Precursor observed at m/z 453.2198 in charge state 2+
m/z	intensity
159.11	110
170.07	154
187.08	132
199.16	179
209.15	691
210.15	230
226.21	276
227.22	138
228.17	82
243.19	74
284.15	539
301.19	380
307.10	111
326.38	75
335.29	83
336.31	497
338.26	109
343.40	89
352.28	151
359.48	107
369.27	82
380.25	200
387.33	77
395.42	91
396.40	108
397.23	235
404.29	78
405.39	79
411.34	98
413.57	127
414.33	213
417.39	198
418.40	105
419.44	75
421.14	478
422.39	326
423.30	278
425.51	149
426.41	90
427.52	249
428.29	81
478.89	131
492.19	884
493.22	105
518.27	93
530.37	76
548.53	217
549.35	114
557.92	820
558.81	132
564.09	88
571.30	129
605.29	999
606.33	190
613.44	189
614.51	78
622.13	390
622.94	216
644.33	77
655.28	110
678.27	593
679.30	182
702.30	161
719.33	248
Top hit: WNLANC(cam)K (very high, 99%)
PTMs: carbamidomethylation on C6; Explained intensity: 33%; Protein match: Small ribosomal subunit protein RACK1 (RACK1, P63244); Protein's organism: Homo sapiens; Precursor neutral mass: 904.425 Da; Cleavage: one end was not made by the enzyme
Identified fragments: 284.15 is b2-17 | 301.19 is b2 | 307.10 is y2 | 397.23 is b3-17 | 404.29 is y3-17 | 414.33 is b3 | 421.14 is y3 | 492.19 is y4 | 493.22 is y4+i | 605.29 is y5 | 606.33 is y5+i | 702.30 is y6-17 | 719.33 is y6

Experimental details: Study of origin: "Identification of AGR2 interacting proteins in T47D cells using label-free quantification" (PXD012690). Sample from Homo sapiens. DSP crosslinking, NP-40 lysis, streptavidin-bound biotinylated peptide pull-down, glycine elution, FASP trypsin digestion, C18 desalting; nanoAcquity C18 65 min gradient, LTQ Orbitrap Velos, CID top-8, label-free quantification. Recorded for this sample: strain: T47D; material: cell lysate pull-down eluate; medium: DMEM high glucose with 10% fetal bovine serum. The peptides result from digestion with trypsin. Instrument used: LTQ Orbitrap Velos. Fragmentation used: CID. The fragment scans are low resolution (about ±0.5 m/z).